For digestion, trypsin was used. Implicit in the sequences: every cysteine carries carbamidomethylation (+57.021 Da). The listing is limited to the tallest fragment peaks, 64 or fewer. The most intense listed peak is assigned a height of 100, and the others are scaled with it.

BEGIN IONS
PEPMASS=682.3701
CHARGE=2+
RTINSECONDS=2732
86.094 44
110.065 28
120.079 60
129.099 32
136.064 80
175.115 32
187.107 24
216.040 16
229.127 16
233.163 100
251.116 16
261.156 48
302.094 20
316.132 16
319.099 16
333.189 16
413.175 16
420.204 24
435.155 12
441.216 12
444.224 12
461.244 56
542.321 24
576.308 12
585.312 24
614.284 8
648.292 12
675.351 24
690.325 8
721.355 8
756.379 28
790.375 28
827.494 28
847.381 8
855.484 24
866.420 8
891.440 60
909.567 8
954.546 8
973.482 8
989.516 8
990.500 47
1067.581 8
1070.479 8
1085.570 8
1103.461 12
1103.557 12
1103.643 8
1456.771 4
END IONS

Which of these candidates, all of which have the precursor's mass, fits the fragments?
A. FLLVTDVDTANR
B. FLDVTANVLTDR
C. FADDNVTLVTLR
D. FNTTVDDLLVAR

Best fit: A
Number of matched b and y ions: 8 for A, 4 for B, 1 for C and 1 for D.

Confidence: very strong, 99%
Ion assignments: 86.094 [L/I immonium] | 120.079 [F immonium] | 175.115 [y1] | 233.163 [a2] | 261.156 [b2] | 444.224 [y4-NH3] | 461.244 [y4] | 675.351 [y6] | 790.375 [y7] | 891.440 [y8] | 973.482 [y9-NH3] | 990.500 [y9] | 1085.570 [y10-H2O] | 1103.557 [y10]